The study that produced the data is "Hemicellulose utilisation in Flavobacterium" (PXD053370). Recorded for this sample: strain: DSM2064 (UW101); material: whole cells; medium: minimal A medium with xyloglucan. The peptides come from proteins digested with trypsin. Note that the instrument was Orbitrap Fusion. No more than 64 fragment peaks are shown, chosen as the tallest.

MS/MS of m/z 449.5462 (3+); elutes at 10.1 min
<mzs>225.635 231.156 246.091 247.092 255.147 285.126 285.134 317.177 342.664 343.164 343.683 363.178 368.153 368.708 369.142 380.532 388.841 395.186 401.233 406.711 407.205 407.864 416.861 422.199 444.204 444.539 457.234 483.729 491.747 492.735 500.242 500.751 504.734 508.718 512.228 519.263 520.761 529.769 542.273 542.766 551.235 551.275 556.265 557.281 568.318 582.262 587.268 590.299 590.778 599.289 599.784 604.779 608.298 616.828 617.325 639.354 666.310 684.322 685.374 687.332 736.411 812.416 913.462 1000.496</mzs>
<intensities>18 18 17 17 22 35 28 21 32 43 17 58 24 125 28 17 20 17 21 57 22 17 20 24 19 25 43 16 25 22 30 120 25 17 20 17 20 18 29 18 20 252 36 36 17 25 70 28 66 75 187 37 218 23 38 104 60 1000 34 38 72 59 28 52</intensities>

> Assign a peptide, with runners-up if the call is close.
MNTSTKPSHMGR
Reliability: very high, 99%

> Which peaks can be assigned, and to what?
246.091: b2, 285.134: y5-18(2+), 342.664: y6(2+), 363.178: y3, 406.711: y7(2+), 457.234: y8(2+), 483.729: b9-18(2+), 491.747: y9-18(2+), 492.735: b9(2+), 500.242: y4, 500.751: y9(2+), 542.273: y10-18(2+), 542.766: y10-17(2+), 551.275: y10(2+), 587.268: y5, 599.289: y11-18(2+), 599.784: y11-17(2+), 608.298: y11(2+), 666.310: y6-18, 684.322: y6, 812.416: y7, 913.462: y8, 1000.496: y9